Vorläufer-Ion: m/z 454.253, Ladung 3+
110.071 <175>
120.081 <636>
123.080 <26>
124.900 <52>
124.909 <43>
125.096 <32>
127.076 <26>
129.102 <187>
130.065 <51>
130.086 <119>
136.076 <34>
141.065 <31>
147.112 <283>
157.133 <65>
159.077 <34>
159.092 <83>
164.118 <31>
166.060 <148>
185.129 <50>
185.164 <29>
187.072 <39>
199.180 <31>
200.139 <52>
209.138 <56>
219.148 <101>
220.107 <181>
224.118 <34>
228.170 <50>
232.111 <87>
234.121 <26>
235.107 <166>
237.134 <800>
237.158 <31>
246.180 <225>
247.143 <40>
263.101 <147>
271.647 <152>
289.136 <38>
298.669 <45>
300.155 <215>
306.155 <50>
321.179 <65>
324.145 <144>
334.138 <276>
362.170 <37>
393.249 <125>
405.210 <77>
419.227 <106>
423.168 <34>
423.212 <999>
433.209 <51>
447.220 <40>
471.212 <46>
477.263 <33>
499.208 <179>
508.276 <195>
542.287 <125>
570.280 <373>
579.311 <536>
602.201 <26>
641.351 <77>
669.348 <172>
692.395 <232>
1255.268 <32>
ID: VHWFVLADFVK
Reliability: confident
Matched intensity: 79%
Bond coverage: 9 of 10
Precursor neutral mass: 1359.737 Da
Order taken from the database: V1-H2
Fragment annotation: immonium H 110.071 | immonium F 120.081 | y1-H2O 129.102 | y1-NH3 130.086 | y1 147.112 | internal LA-CO 157.133 | internal AD-CO 159.077 | immonium W 159.092 | internal LA 185.129 | internal AD 187.072 | a2 209.138 | internal FV-CO 219.148 | y2-H2O 228.170 | internal DF-CO 235.107 | b2 237.134 | y2 246.180 | internal FV 247.143 | internal DF 263.101 | internal LAD 300.155 | internal HW 324.145 | internal ADF 334.138 | internal DFV 362.170 | y3 393.249 | b3 423.212 | internal ADFV 433.209 | internal LADF 447.220 | internal HWF 471.212 | y4 508.276 | a4 542.287 | b4 570.280 | y5 579.311 | a5 641.351 | b5 669.348 | y6 692.395

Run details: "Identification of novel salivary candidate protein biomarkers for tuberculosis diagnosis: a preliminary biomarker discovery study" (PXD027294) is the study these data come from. The sample originates from Homo sapiens. Saliva from people presenting with symptoms suggestive of tuberculosis was profiled by label-free shotgun proteomics to find candidate diagnostic protein biomarkers. Eleven confirmed TB cases were age-matched with eleven patients with other respiratory diseases, and pooled TB and non-TB samples were also run. Experimental condition: material: saliva. Cleaved with trypsin. The measurements used Q Exactive as the mass spectrometer and HCD for fragmentation.